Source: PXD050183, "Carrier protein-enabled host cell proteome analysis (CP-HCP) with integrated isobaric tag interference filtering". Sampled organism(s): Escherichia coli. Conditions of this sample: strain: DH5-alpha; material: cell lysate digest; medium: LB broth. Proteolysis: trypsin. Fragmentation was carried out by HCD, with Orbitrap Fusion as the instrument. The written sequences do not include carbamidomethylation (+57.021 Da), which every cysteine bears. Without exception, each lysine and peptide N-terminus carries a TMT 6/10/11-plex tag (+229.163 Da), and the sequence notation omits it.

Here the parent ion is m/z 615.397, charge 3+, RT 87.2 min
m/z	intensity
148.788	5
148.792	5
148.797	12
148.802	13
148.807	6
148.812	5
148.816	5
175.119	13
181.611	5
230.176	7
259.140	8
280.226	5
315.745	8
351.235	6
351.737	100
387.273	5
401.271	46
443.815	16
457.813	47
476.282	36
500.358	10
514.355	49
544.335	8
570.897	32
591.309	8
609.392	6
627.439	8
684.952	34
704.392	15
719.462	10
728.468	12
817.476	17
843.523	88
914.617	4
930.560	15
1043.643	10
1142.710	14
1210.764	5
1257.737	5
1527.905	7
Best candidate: KDVIILLDSITR, secure
Calculated mass: 1843.1548 Da; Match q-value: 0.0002; Protein match: Transcription termination factor Rho (rho, P0AG32); Neutral mass: 1843.169 Da
Peak identities: 175.119: y1+, 259.140: y2-NH3+, 351.737: b2++, 401.271: b3++, 457.813: b4++, 476.282: y4+, 514.355: b5++, 570.897: b6++, 591.309: y5+, 609.392: prec-H2O+++, 627.439: b7++, 684.952: b8++, 704.392: y6+, 719.462: b9-H2O++, 728.468: b9++, 817.476: y7+, 914.617: b4+, 930.560: y8+, 1043.643: y9+, 1142.710: y10+, 1257.737: y11+